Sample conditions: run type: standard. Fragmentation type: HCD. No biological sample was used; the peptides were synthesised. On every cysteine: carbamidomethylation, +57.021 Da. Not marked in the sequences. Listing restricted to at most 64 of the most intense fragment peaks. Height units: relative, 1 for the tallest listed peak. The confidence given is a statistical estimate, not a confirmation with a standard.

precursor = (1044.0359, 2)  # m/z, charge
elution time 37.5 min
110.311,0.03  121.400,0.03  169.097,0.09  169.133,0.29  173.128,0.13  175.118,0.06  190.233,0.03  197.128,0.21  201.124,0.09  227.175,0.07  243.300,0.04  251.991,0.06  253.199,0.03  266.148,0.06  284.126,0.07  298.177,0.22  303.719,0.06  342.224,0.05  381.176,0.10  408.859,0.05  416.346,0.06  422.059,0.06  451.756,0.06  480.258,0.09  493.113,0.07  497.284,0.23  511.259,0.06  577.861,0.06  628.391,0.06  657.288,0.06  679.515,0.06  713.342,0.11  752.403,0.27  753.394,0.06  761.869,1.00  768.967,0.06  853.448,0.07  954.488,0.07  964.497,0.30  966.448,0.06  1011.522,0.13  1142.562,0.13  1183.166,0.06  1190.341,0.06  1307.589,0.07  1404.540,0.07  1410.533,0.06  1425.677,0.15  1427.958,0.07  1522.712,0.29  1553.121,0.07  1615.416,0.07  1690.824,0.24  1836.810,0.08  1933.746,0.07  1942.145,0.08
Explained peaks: 175.118: y1 +R, 497.284: y4 +PPQ, 752.403: y7 +PSA, 853.448: y8 +T, 954.488: y9 +T, 1011.522: y10 +G, 1142.562: y11 +M, 1425.677: y14 +PGE, 713.342: y14++, 1522.712: y15 +P, 761.869: y15++, 1690.824: y17 +PA, 201.124: b2 +SL, 298.177: b3 +P, 480.258: y4-NH3, 173.128: a2, 169.097: internal PA, 169.133: internal PV-CO, 197.128: internal PV, 266.148: internal PAP, 284.126: internal PGE, 381.176: internal PPGE
Peptide: SLPVPAPPGEMGTTPSAPPQR - 99%
Neutral mass: 2086.057 Da